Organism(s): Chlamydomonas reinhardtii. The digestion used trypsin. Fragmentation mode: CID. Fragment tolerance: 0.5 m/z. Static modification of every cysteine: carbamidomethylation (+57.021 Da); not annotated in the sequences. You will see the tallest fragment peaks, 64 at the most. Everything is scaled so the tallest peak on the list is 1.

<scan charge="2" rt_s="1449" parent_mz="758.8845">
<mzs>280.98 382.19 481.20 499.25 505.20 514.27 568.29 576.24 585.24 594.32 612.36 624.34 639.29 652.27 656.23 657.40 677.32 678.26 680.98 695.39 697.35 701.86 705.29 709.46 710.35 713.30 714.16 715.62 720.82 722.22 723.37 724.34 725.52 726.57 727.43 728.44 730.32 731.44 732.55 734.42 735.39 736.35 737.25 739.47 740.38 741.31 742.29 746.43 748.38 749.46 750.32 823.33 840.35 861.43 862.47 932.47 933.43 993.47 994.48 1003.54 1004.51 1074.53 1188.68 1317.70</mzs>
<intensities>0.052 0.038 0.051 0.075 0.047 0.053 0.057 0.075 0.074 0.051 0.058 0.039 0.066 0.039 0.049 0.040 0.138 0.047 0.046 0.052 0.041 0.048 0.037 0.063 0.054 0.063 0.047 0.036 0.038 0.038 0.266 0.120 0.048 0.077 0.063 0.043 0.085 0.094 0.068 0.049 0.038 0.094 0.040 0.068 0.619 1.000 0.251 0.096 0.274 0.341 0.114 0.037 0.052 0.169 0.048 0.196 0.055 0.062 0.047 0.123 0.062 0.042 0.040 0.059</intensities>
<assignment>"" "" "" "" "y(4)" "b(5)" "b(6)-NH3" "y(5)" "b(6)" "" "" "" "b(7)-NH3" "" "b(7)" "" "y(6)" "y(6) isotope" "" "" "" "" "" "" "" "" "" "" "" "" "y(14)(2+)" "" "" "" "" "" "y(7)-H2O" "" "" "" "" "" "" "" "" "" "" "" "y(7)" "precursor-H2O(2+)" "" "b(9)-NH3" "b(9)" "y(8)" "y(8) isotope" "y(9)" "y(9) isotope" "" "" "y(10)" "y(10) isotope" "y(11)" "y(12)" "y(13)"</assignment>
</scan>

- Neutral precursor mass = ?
  Result 1515.754 Da; calc: (m/z − 1.00728) × 2.

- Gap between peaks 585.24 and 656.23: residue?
  Gap: 70.99 | Match: alanine (A) | Residue mass: 71.04

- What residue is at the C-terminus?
  Lysine (K)

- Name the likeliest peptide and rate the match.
  AQENAAALATAQTEK
Confidence in the match: 99%

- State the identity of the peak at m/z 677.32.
  That's y(6) at m/z 677.32, in other words the last 6 residues (TAQTEK), charge 1+.